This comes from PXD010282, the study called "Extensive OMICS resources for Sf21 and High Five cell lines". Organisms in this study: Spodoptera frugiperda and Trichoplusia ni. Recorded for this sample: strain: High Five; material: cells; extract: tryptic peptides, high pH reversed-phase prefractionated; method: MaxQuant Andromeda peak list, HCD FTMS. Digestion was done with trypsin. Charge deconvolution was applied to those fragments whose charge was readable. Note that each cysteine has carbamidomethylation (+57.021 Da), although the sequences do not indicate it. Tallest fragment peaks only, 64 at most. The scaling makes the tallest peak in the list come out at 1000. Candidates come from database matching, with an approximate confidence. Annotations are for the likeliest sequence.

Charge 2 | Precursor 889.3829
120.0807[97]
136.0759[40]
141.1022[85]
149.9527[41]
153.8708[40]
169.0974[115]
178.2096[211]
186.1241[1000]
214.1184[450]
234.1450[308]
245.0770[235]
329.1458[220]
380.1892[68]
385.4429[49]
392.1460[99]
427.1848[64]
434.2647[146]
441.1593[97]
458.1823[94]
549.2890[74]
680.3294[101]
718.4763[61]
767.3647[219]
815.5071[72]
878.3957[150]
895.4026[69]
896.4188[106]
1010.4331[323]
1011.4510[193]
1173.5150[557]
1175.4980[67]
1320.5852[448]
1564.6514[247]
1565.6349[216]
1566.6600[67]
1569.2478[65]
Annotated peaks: 234.1450 y2 +SK, 434.2647 y4 +SI, 549.2890 y5 +D, 680.3294 y6 +M, 767.3647 y7 +S, 895.4026 y8 +Q, 1010.4331 y9 +D, 1173.5150 y10 +Y, 1320.5852 y11 +F, 1564.6514 y13 +DE, 214.1184 b2 +NV, 329.1458 b3 +D, 458.1823 b4 +E, 878.3957 y8-NH3, 441.1593 b4-NH3, 186.1241 a2, 245.0770 internal-DE, 392.1460 internal-DEF, 120.0807 imm. F, 136.0759 imm. Y
Candidates:
  NVDEFYDQSMDSISK [very high]
Chemical formula: C75H112N18O30S
Calculated monoisotopic mass: 1776.7512 Da
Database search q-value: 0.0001
From protein: Nuclear cap-binding protein subunit 3 (LOC113506120, A0A7E5WVB3)
Position in protein: 205-219
Taxon: Trichoplusia ni
Observed mass: 1776.751 Da
Residues whose order the peaks leave open: N1-V2, S12-I13, S14-K15